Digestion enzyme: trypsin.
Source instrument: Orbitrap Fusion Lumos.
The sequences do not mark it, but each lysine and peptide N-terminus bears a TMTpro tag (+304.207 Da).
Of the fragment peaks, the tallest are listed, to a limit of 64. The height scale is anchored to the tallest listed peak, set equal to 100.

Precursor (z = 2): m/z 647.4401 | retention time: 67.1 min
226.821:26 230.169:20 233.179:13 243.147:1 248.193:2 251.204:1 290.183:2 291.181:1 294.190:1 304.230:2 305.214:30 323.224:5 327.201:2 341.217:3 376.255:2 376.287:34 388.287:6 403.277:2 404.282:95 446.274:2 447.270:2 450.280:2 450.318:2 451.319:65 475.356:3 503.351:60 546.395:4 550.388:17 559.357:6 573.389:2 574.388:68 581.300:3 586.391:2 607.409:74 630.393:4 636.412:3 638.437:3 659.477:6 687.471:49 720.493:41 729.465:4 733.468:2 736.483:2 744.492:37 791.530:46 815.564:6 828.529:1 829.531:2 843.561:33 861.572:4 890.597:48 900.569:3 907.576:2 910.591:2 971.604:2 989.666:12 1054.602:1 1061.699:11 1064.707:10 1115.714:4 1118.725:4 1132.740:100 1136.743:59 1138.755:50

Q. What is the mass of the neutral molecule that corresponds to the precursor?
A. From (m/z − 1.00728) × 2 we get 1292.866 Da.

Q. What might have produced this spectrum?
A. VVALGVK
Probability: 99%
Could also be: n/a

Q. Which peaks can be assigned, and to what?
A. 404.282 b1, 607.409 y3, 574.388 b3, 451.319 y1, 503.351 b2, 687.471 b4, 890.597 y6, 791.530 y5, 720.493 y4, 744.492 b5, 376.287 a1, 843.561 b6, 305.214 whole tag, 550.388 y2, 659.477 a4, 815.564 a6, 546.395 a3, 638.437 parent-H2O++, 475.356 a2, 341.217 internal-VALG

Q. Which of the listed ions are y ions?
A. y1, y2, y3, y4, y5 and y6.